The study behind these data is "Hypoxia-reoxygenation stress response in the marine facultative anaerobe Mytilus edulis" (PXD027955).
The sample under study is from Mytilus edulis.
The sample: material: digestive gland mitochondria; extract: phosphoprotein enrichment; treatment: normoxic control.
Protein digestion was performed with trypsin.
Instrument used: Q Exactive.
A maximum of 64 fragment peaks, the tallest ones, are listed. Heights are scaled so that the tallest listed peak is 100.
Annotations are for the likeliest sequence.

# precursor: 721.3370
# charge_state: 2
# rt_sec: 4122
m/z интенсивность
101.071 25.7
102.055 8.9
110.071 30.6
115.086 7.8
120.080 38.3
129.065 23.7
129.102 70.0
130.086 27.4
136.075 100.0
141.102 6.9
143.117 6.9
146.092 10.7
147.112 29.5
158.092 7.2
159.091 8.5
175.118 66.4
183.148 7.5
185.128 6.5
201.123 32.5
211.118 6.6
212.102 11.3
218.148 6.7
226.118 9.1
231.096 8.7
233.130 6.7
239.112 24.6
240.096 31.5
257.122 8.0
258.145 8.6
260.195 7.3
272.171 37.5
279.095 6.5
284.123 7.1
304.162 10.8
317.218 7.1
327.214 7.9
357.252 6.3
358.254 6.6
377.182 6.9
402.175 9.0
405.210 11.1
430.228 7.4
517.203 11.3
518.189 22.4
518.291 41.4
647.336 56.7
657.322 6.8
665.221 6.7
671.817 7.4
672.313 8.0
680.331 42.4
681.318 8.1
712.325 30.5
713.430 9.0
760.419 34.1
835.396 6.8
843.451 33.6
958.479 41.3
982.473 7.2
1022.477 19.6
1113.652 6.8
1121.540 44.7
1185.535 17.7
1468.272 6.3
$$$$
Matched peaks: 175.118 y1; 304.162 y2; 405.210 y3; 518.291 y4; 647.336 y5; 760.419 y6; 1022.477 y8; 1185.535 y9; 257.122 b2; 158.092 y1-NH3; 843.451 y7-CH4SO; 958.479 y8-CH4SO; 1121.540 y9-CH4SO; 239.112 b2-H2O; 240.096 b2-NH3; 402.175 b3-H2O; 517.203 b4-H2O; 518.189 b4-NH3; 665.221 b5-NH3; 101.071 a1; 712.325 p-H2O++; 231.096 int. TE; 279.095 int. YD; 102.055 immonium E; 136.075 immonium Y
Putative peptide: QQYDM[Oxidation]IELTER [confident, 99%]
PTMs: oxidation on M5; Chemical formula: C60H96N16O23S; Precursor error: +2.7 ppm; Share of listed intensity explained: 55%; Bond coverage: 8 of 10; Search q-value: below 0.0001; Order not fixed by the main ion series: D4-M5